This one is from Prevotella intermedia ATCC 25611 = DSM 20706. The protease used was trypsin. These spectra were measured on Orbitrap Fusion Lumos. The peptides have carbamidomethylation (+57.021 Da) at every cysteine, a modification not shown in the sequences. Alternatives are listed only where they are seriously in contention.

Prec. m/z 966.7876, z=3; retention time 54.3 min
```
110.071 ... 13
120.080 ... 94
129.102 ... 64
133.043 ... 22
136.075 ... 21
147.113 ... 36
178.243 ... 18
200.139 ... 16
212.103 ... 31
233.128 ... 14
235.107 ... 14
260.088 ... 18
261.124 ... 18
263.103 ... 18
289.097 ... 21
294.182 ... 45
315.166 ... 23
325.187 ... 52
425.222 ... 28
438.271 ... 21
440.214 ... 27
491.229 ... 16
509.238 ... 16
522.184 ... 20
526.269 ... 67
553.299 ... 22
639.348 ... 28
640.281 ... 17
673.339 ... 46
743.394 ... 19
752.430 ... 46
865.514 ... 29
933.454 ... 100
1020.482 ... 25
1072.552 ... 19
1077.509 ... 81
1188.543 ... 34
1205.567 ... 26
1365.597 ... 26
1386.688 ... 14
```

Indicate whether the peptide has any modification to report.
No, none.

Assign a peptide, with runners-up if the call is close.
AKDPNLLLFDSGDFCQGSPYFTMFK (almost certain, 99%)

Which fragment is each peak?
y7: 933.45
F immonium: 120.08
y9: 1077.51
y1-H2O: 129.10
int PNL: 325.19
y5: 673.34
b7: 752.43
y2: 294.18
y1: 147.11
y10-NH3: 1188.54
int PN: 212.10
b8: 865.51
y3: 425.22
b6: 639.35
int DPNL: 440.21
y11: 1365.60
y10: 1205.57
y8: 1020.48
b3: 315.17
C(cam) immonium: 133.04
Y immonium: 136.08
int PNLL: 438.27
int CQ: 289.10
int PY: 261.12
int FD: 263.10
int DSG: 260.09
int PYFTM: 640.28
b2: 200.14
b5-NH3: 509.24
int PY-CO: 233.13
b13: 1386.69
int FD-CO: 235.11